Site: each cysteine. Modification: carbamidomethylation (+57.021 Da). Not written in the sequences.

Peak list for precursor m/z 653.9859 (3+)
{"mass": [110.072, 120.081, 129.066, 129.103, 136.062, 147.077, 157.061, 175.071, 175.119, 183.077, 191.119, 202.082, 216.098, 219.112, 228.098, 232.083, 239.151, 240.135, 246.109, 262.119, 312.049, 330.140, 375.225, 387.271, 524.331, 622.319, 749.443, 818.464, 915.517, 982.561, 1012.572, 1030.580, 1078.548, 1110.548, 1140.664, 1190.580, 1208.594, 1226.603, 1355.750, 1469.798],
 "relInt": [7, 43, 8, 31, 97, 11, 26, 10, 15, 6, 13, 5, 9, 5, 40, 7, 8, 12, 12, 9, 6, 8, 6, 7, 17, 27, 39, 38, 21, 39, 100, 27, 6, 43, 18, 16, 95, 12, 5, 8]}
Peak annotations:
| m/z | ion |
|---|---|
| 175.119 | y1+ +R |
| 387.271 | y3+ +IV |
| 524.331 | y4+ +H |
| 749.443 | y6+ +PQ |
| 375.225 | y6++ |
| 1110.548 | y9+ +PPS[Phospho] |
| 175.071 | b2+ +SS |
| 246.109 | b3+ +A |
| 818.464 | y7-H3PO4+ |
| 915.517 | y8-H3PO4+ |
| 1012.572 | y9-H3PO4+ |
| 1140.664 | y10-H3PO4+ |
| 1355.750 | y12-H3PO4+ |
| 1469.798 | y13-H3PO4+ |
| 157.061 | b2-H2O+ |
| 228.098 | b3-H2O+ |
| 147.077 | a2+ |
| 191.119 | int AF-CO |
| 202.082 | int NS |
| 216.098 | int SQ |
| 219.112 | int AF |
| 262.119 | int FN |
| 330.140 | int NSQ |
| 110.072 | imm H |
| 120.081 | imm F |
ID: SSAFNSQKPPS[Phospho]PQHIVR
Estimated probability: 99%
PTMs: phosphorylation on S11
Monoisotopic mass: 1958.9364 Da
Backbone bonds with an ion: 7 of 16
Order taken from the database: F4-K8, P9-S11, P12-Q13, I15-V16

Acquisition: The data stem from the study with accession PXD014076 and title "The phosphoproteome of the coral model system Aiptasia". Source species: Exaiptasia diaphana. Urea lysis, FASP trypsin/Lys-C digestion, high pH reversed-phase fractionation, TiO2 phosphopeptide enrichment, nanoLC on C18 with Q Exactive HF (DDA) or Orbitrap Fusion Lumos (DIA). Recorded for this sample: material: whole anemones; extract: TiO2 phosphopeptide enrichment after high pH fractionation. Protease: trypsin. Note that fragments of known charge are reported as if singly charged.